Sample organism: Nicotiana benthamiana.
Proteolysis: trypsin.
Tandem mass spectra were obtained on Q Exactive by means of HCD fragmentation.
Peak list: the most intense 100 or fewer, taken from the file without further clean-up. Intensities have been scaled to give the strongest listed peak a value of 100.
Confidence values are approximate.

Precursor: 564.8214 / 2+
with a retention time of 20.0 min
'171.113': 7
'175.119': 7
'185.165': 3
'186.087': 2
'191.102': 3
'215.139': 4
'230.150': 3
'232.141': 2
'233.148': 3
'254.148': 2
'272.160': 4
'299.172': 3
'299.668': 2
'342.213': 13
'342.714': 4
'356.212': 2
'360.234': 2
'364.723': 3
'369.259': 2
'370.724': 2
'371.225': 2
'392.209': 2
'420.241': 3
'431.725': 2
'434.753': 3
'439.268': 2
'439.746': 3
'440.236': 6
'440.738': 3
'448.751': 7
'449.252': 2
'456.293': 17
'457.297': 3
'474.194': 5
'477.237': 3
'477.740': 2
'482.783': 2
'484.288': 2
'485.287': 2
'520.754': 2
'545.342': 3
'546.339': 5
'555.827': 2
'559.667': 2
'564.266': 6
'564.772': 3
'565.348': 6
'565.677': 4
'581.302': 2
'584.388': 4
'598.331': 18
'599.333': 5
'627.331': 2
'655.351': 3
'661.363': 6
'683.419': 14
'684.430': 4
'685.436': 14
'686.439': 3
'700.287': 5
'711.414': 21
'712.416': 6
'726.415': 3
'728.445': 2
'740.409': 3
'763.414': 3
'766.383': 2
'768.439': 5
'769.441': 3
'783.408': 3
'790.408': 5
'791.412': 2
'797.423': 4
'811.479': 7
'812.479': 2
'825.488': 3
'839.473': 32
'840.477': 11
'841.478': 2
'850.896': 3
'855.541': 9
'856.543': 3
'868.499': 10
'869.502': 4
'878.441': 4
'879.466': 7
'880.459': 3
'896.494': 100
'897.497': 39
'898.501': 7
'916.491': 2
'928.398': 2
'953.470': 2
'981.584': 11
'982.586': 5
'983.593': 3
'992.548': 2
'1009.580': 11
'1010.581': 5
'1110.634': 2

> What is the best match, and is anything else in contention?
VLRDNIQGIT
Estimated confidence: 99%
Close rivals: -

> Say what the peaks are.
896.494 (b8), 897.497 (b8 13C), 839.473 (b7), 711.414 (b6), 598.331 (b5), 456.293 (a4), 683.419 (a6), 840.477 (b7 13C), 981.584 (a9), 1009.580 (b9), 868.499 (a8), 171.113 (internal GI), 879.466 (b8-NH3), 448.751 (b8 2+), 811.479 (a7), 898.501 (b8 13C2), 712.416 (b6 13C), 440.236 (b8-NH3 2+), 982.586 (a9 13C), 599.333 (b5 13C), 1010.581 (b9 13C), 272.160 (y3-H2O), 869.502 (a8 13C), 215.139 (y2-H2O), 233.148 (y2), 440.738 (b8-NH3 2+ 13C), 457.297 (a4 13C), 185.165 (a2), 439.746 (b8-H2O 2+), 983.593 (a9 13C2), 420.241 (b7 2+), 299.172 (internal IQG), 449.252 (b8 2+ 13C), 812.479 (a7 13C), 916.491 (y8), 186.087 (internal QG), 356.212 (b6 2+), 992.548 (b9-NH3), 841.478 (b7 13C2), 299.668 (b5 2+), 484.288 (b4), 369.259 (b3), 581.302 (b5-NH3)

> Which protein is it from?
Histone H4 (LOC104249611, A0A1U7Z0C3, Nicotiana sylvestris), residues 22 to 31 (other genes whose proteins hold it: 8).

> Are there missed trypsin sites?
1 found, after R3.